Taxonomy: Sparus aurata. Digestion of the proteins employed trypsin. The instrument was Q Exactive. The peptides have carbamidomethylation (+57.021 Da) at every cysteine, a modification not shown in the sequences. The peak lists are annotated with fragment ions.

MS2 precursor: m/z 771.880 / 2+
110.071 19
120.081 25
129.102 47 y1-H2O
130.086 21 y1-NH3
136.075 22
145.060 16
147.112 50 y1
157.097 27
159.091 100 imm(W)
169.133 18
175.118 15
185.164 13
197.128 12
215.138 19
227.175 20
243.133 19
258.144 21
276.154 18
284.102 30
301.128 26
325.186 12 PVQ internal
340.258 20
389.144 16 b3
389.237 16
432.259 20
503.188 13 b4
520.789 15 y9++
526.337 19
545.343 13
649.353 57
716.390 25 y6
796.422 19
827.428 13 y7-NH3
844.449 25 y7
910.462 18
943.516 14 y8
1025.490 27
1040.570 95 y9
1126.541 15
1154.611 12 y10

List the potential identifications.
#1 SDWNPVQAEQQLK	99%